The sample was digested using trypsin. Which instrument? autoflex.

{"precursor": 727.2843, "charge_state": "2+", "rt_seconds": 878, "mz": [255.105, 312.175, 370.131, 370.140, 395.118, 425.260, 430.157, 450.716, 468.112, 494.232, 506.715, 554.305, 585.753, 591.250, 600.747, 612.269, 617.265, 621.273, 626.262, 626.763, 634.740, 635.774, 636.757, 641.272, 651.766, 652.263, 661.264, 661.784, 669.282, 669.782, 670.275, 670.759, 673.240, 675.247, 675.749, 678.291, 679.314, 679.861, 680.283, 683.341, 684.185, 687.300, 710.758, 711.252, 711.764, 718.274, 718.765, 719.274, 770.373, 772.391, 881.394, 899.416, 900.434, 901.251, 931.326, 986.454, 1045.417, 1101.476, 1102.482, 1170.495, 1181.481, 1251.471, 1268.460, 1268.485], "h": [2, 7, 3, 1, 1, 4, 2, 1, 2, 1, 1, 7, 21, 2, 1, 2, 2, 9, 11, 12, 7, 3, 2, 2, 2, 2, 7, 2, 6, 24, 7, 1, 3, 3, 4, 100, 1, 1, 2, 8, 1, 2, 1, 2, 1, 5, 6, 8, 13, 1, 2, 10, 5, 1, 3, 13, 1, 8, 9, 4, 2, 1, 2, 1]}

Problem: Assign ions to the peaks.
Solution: 255.105: b3-H3PO4, 312.175: y2, 370.140: b4-H3PO4, 425.260: y3, 468.112: b4, 554.305: y4, 585.753: y10-H3PO4(2+), 591.250: b11-H3PO4(2+), 621.273: y11-H3PO4(2+), 634.740: y10(2+), 661.264: y11-H2O(2+), 670.275: y11(2+), 673.240: b7-H3PO4, 678.291: prec-H3PO4(2+), 683.341: y5, 684.185: b6, 718.274: prec-H2O(2+), 718.765: prec-NH3(2+), 770.373: y6, 881.394: y7-H2O, 899.416: y7, 931.326: b9-H3PO4, 986.454: y8, 1101.476: y9, 1102.482: y9 13C, 1170.495: y10-H3PO4, 1181.481: b11-H3PO4, 1251.471: y10-NH3, 1268.485: y10

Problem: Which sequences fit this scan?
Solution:
* NAS(+79.97)DSESEELHR (confidence 0.99)

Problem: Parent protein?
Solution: Protein IWS1 homolog (IWS1, Q96ST2), residues 78 to 89.

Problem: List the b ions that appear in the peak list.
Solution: b4 and b6.

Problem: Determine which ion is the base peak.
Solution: The ion prec-H3PO4(2+) accounts for m/z 678.291: the whole peptide after loss of phosphoric acid.